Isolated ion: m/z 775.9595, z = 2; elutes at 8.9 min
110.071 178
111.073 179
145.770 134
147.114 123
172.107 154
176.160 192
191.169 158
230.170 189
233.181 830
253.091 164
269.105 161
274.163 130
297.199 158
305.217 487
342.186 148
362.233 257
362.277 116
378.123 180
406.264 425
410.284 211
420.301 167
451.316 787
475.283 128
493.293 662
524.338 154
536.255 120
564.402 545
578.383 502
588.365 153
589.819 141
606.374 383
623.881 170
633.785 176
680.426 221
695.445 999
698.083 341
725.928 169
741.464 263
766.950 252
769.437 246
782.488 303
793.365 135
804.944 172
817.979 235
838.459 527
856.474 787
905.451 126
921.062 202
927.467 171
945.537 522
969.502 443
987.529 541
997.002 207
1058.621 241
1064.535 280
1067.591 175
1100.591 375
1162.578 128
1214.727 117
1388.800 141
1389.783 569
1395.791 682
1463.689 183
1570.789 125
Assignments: {"y1 +K[TMTpro]": 451.316, "y2 +I": 564.402, "y3 +M": 695.445, "y4 +S": 782.488, "y5 +Y": 945.537, "y6 +L": 1058.621, "b1 +[TMTpro]-T": 406.264, "b2 +S": 493.293, "b3 +L": 606.374, "b4 +Y": 769.437, "b5 +S": 856.474, "b6 +M": 987.529, "b7 +I": 1100.591, "b2-H2O": 475.283, "b3-H2O": 588.365, "b5-H2O": 838.459, "b6-H2O": 969.502, "a3": 578.383, "prec-H2O²⁺": 766.950}
Possible peptides:
1. [TMTpro]-TSLYSMIK[TMTpro]	99%
Molecular formula: C58[13C]14H121N11[15N]4O19S
Calculated mass: 1549.9035 Da
Error: +0.6 ppm
Explained intensity: 48%
Bond coverage: 7 of 7
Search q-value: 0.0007
Organism: Homo sapiens

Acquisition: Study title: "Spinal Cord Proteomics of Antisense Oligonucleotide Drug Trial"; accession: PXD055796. The specimen is from Homo sapiens. Conditions of this sample: run type: fraction series; material: spinal cord tissue; extract: high-pH reversed-phase peptide fraction; fraction: 28. Proteolysis was carried out with trypsin. Instrument and fragmentation method: Orbitrap Astral, HCD.